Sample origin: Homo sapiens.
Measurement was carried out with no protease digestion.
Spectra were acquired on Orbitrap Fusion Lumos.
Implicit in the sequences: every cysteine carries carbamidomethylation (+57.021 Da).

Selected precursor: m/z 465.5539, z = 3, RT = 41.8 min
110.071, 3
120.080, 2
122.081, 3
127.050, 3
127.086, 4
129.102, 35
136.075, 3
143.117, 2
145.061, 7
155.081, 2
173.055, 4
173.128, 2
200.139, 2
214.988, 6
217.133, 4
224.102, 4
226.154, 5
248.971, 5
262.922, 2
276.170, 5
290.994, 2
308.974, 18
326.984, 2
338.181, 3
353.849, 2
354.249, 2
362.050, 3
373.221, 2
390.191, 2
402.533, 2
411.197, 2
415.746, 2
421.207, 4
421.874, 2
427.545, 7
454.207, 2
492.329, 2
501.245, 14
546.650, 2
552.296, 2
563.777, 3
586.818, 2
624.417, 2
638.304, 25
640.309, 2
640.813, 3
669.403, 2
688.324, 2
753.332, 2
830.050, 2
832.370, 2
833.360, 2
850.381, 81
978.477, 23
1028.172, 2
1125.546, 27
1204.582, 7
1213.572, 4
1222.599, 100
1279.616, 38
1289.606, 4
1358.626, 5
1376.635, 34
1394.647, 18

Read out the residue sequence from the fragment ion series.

For precursor m/z 465.5539 and charge 3+: neutral mass 1393.640 Da.

y fragments, read from the C-terminus, starting with one water and one proton (19.018):
y2 338.181: +319.163 = a mass that would fit R + Y
y3 501.245: +163.064 = Y
y4 638.304: +137.059 = H
y5 753.332: +115.028 = D
y6 850.381: +97.049 = P
y7 978.477: +128.096 = K
y8 1125.546: +147.069 = F
y9 1222.599: +97.053 = P
y10 1279.616: +57.017 = G
Gap from the last y ion to MH+: 115.03 = D

For the b series, read from the N-terminus and start from a proton (1.007):
b2 173.055: +172.048 = a mass that would fit D + G
b? 1213.572: +1040.517 = an unassigned stretch
From the end of the b ladder to the whole peptide (MH+, less water): 163.06 = Y

Given the precursor mass, the b ion at 1213.572 and the y ion at 338.181 break bonds that are 156.10 apart: R

Assigned peptide DGPFKPDHYRY, theoretical mass 1393.641 Da.

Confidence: 99%
Assigned peaks:
338.181 → y2
501.245 → y3
638.304 → y4
753.332 → y5
850.381 → y6
978.477 → y7
1125.546 → y8
1222.599 → y9
1279.616 → y10
640.309 → y10^2
173.055 → b2
1213.572 → b10
832.370 → y6-H2O
833.360 → y6-NH3
1204.582 → y9-H2O
145.061 → a2
1394.647 → precursor
127.086 → int. GP-CO
155.081 → int. GP
226.154 → int. KP
276.170 → int. FK
373.221 → int. PFK
110.071 → immonium H
120.080 → immonium F
136.075 → immonium Y